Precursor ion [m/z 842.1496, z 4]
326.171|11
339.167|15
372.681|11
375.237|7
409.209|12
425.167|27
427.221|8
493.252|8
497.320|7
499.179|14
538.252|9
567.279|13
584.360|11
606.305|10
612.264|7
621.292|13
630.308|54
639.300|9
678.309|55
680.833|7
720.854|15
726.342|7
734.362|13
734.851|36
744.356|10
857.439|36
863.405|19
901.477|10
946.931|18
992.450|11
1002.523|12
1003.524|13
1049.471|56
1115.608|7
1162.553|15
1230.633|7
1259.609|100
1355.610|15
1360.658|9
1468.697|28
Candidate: HAQGVHNLPNGDDIPDPDLTPLGEEQC[+57.0215]ASLR, 99%
Theoretical neutral mass: 3364.5742 Da | Error: -1.5 ppm | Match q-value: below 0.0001 | Protein match: Phosphoglycerate mutase family protein (FUG_LOCUS585, A0A2H3FLA1) | Protein's organism: Gibberella zeae | Neutral mass: 3364.569 Da
Peak assignments: y11 1259.609; y9 1049.471; b13++ 678.309; b6 630.308; b14++ 734.851; b8 857.439; b14 1468.697; int PDPD 425.167; y7 863.405; b18++ 946.931; y10 1162.553; b13 1355.610; int PNGDD 499.179; y6 734.362; int DIP 326.171; y8 992.450; b7++ 372.681; y5 606.305; b7 744.356; int PDPDL 538.252; int PDPDLT 639.300; y12 1360.658; int PDLT 427.221; b5 493.252; y12++ 680.833; b7-H2O 726.342; int PNGDDI 612.264; y3 375.237

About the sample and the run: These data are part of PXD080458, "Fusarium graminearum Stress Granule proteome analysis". Material from Fusarium graminearum was analysed. Stress granule-enriched fraction separated by SDS-PAGE; bands excised and trypsin digested; EASY-nLC-1000 with PepMap C18, 90 min gradient; Q Exactive, positive mode, data-dependent top-10 HCD. Sample details: extract: stress granule-enriched fraction. Digestion was done with trypsin. Mass spectrometer used: Q Exactive.